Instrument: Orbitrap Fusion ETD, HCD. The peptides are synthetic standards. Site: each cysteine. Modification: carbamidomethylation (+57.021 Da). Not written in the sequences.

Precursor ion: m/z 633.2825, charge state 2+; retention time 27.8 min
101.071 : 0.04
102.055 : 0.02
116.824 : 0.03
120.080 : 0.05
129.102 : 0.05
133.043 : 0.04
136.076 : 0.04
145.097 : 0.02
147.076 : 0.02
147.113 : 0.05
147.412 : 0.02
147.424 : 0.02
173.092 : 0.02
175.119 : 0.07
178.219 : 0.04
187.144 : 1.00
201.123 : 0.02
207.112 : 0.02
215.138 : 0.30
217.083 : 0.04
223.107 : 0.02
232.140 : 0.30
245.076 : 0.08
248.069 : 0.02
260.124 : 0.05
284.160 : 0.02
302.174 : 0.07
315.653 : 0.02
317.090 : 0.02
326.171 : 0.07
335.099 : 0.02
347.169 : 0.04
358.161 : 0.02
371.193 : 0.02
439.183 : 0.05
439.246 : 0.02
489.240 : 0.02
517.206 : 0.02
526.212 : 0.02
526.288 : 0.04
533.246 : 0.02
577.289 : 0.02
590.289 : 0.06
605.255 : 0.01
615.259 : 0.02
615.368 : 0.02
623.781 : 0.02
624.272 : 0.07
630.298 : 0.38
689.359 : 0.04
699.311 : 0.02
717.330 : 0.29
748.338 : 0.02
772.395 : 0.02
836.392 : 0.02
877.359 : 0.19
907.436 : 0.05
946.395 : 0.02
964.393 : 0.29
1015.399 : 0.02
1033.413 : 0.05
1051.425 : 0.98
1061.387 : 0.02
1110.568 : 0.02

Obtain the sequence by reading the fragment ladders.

The neutral mass of the precursor (m/z 633.2825, 2+) is 1264.550 Da.

With water plus a proton (19.018) as the starting point, the y ladder from the C-terminus reads:
y1 175.119: +156.101 = R
y2 232.140: +57.021 = G
y3 347.169: +115.029 = D
y4 533.246: +186.077 = W
y5 630.298: +97.052 = P
y6 717.330: +87.032 = S
y7 877.359: +160.029 = C(+57.02)
y8 964.393: +87.034 = S
y9 1051.425: +87.032 = S
How far from the last y ion to MH+? 214.13 = possibly L/I + T (order not shown)

With a proton (1.007) as the starting point, the b ladder from the N-terminus reads:
b2 215.138: +214.131 = possibly L/I + T (order not shown)
b3 302.174: +87.036 = S

These singly charged ions give only part of the sequence: [214.131 Da]SSCSPWDGR.

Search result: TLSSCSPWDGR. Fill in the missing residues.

Gap 214.131 -> TL (214.132)
The peptide's calculated mass is 1264.551 Da.

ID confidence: very high, 99%
Assignments:
133.043 → imm. C(cam)
175.119 → y1
187.144 → a2
201.123 → int LS
215.138 → b2
232.140 → y2
248.069 → int SC
284.160 → b3-H2O
302.174 → b3
315.653 → y5++
317.090 → int SSC-H2O
335.099 → int SSC
347.169 → y3
371.193 → b4-H2O
439.183 → y7++
517.206 → y9-H2O++
526.212 → y9++
533.246 → y4
624.272 → precursor-H2O++
630.298 → y5
717.330 → y6
877.359 → y7
964.393 → y8
1033.413 → y9-H2O
1051.425 → y9